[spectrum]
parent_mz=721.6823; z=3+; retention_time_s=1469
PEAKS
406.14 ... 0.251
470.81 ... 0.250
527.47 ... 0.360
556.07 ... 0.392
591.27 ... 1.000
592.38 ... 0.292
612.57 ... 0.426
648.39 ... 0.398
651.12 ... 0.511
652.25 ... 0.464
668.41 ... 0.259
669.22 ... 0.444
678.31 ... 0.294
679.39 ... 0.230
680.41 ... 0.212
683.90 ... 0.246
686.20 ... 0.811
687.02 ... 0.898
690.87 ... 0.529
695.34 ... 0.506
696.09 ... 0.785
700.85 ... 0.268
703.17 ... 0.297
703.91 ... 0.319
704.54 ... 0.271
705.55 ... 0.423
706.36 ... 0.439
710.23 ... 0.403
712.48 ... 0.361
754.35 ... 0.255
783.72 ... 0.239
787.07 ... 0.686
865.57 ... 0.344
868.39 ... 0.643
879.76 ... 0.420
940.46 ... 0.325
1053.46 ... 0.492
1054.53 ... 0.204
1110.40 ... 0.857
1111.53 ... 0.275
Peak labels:
ion	m/z
y4	406.14
b9 2+ or b14 3+	470.81
y10 2+ or b10 2+	527.47
b11 2+ or y11 2+	556.07
y6	591.27
y6 M+1	592.38
y12 2+	612.57
b13 2+	648.39
y13 2+	669.22
b14 2+	705.55
y7	754.35
b15 2+	787.07
y8	868.39
b17 2+	879.76
b9	940.46
y10	1053.46
y10 M+1	1054.53
y11	1110.40
y11 M+1	1111.53
Assignment: AKDNHGGFIIGGQNYGQGSSR
Probability correct: 90%
Alternatives: -
Formula: C91H139N31O31; Calculated monoisotopic mass: 2162.0253 Da; Precursor mass error: -0.1 ppm; Intensity explained: 49%; Bond coverage: 8 of 20; Neutral mass: 2162.025 Da

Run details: Organism of origin: Eubacterium limosum. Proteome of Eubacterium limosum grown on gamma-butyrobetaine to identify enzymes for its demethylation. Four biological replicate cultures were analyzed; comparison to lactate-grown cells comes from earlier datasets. The enzyme used for digestion was trypsin. Analysis was carried out on Orbitrap Fusion. Expect fragment mass errors of up to 0.5 m/z.